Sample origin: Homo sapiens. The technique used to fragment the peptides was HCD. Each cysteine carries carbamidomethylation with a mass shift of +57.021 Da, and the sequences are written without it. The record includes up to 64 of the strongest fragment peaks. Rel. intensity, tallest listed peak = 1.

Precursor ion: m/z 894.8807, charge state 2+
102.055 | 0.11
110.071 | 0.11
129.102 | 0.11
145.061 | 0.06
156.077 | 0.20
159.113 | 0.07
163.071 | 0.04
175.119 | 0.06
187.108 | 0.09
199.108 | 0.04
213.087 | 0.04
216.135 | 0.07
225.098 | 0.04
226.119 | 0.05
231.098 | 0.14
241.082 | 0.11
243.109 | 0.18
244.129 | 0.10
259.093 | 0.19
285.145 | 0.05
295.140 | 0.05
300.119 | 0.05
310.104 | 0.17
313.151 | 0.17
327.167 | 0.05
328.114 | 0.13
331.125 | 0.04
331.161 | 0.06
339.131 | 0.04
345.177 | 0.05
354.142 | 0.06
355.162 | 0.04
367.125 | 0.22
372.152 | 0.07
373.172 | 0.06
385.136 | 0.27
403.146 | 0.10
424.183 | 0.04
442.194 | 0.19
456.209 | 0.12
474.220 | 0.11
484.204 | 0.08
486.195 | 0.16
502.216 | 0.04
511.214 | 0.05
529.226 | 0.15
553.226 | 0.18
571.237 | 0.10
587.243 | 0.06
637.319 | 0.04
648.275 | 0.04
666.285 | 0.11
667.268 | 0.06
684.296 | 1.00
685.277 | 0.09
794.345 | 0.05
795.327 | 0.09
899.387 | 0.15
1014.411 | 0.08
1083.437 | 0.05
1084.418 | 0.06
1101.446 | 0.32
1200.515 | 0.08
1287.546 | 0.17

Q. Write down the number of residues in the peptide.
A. Its length is 17 residues.

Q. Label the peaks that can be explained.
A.
y1 +H 156.077
y2 +S 243.109
y3 +E 372.152
y4 +N 486.195
y5 +T 587.243
y6 +P 684.296
y8 +SQ 899.387
y9 +N[Deamidated] 1014.411
y10 +S 1101.446
y11 +V 1200.515
y12 +S 1287.546
b2 +EE 259.093
b4 +SG 403.146
b5 +V 502.216
y2-H2O 225.098
y3-H2O 354.142
y6-H2O 666.285
y6-NH3 667.268
y7-H2O 794.345
y7-NH3 795.327
y10-H2O 1083.437
y10-NH3 1084.418
b2-H2O 241.082
b3-H2O 328.114
b4-H2O 385.136
b5-H2O 484.204
b6-H2O 571.237
a1 102.055
a2 231.098
a5 474.220
int SG 145.061
int VS-CO 159.113
int VS 187.108
int PT 199.108
int QP 226.119
int SGV 244.129
int SQP-H2O 295.140
int SQP 313.151
int QPT 327.167
int N[Deamidated]SQ 331.125
int SGVS 331.161
int ESGV 373.172
int PTNE 442.194
int PTNES 529.226
H immonium 110.071

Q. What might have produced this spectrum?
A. EESGVSVSN[Deamidated]SQPTNESH 0.99

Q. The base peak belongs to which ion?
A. Ion y6 is the peak at m/z 684.296: the last 6 residues (PTNESH), charge 1+.